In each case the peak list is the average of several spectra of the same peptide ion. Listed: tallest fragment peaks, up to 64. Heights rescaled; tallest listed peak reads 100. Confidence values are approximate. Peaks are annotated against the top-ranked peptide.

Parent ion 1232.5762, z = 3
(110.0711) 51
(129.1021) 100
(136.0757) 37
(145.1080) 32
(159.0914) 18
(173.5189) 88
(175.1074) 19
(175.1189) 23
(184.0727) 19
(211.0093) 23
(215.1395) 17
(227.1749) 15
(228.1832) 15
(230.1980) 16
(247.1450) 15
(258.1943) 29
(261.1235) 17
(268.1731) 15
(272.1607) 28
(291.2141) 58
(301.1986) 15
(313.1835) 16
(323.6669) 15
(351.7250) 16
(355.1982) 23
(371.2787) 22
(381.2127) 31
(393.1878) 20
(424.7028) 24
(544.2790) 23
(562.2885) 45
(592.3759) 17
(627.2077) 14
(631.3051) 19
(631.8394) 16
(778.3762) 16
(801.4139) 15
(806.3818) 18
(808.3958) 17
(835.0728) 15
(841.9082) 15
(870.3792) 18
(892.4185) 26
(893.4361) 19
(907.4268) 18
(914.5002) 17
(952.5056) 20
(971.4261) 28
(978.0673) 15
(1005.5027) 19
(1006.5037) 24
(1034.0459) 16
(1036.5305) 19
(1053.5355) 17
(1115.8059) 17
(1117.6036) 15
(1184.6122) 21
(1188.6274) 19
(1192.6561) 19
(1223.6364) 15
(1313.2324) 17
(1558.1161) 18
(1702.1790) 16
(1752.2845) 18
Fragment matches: y1 +R 175.1189, y7 870.3792, y8 +T 971.4261, b4 631.3051, b5 +F 778.3762, b6 +N 892.4185, b7 +L 1005.5027, y7-64 806.3818, y8-64 907.4268, immonium Y 136.0757, tag ion 145.1080, b6 13C 893.4361, b7 13C 1006.5037
Sequence: (itraq4)-VEEEFNLTSEDVEASIANQQYALTSNM(ox)EFAR [60%]

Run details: The biological material was derived from Plasmodium falciparum. Acquired with HCD fragmentation.